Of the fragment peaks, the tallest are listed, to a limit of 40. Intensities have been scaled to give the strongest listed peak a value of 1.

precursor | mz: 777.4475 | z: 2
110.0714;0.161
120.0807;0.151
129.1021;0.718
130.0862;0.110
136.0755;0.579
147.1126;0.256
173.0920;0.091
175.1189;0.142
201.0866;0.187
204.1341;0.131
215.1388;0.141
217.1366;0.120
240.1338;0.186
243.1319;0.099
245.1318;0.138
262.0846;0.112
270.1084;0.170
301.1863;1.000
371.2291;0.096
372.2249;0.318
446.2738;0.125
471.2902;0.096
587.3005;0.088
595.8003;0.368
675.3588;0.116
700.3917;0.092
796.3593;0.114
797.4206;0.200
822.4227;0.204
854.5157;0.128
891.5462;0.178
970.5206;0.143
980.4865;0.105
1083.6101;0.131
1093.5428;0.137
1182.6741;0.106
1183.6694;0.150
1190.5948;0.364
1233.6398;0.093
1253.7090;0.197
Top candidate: KELSEIAQAIVAPGK (almost certain)
Precursor error: -1.3 ppm
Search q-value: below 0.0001
Source protein: Fructose-bisphosphate aldolase (100118253, A0A7M7Q3V4)
Location: 15-29
Taxon: Nasonia vitripennis
Measured neutral mass: 1552.880 Da
Order not fixed by the main ion series: K1-L3, S4-E5, A7-A9
Fragment ions:
ion	m/z
y1	147.1126
y2	204.1341
y3	301.1863
y4	372.2249
y5	471.2902
y9	854.5157
y12	1183.6694
b3	371.2291
b5	587.3005
b6	700.3917
b9	970.5206
b10	1083.6101
b11	1182.6741
b12	1253.7090
y1-H2O	129.1021
y1-NH3	130.0862
b2-H2O	240.1338
int. EL-CO	215.1388
int. EL	243.1319

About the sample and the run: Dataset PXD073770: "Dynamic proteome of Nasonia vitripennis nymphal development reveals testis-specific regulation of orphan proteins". Species: Nasonia vitripennis. For digestion, trypsin was used. Tandem mass spectra were obtained on Q Exactive HF.